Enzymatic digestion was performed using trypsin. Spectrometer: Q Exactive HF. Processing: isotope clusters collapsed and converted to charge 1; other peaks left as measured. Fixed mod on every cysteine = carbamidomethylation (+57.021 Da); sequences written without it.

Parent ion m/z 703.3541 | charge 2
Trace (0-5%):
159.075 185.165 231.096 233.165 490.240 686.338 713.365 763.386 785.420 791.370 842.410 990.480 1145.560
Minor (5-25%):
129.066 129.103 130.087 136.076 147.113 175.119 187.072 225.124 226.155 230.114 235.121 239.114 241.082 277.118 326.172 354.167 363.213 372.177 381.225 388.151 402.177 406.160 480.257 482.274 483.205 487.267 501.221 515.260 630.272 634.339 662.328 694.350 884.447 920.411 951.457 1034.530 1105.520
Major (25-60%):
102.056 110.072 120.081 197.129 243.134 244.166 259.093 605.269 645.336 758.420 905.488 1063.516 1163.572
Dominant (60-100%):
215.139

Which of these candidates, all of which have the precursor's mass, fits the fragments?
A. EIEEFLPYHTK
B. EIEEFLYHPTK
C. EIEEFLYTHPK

C. A count of matched b and y ions gives 9 for A, 10 for B and 12 for C.

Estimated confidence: 99%
Peak labels: y1 = 147.113, y2 = 244.166, y3 = 381.225, y4 = 482.274, y5 = 645.336, y6 = 758.420, y7 = 905.488, y8 = 1034.530, y9 = 1163.572, b2 = 243.134, b3 = 372.177, b4 = 501.221, y1-18 = 129.103, y1-17 = 130.087, y2-18 = 226.155, y3-18 = 363.213, y9-18 = 1145.560, b2-18 = 225.124, b3-18 = 354.167, b4-18 = 483.205, b5-18 = 630.272, a1 = 102.056, a2 = 215.139, prec-18^2 = 694.350, int. EE-28 = 231.096, int. HP = 235.121, int. TH = 239.114, int. EE-18 = 241.082, int. EE = 259.093, int. EF = 277.118, int. EEF-18 = 388.151, int. YTH = 402.177, int. EEF = 406.160, int. LYTH = 515.260, imm. H = 110.072, imm. F = 120.081, imm. Y = 136.076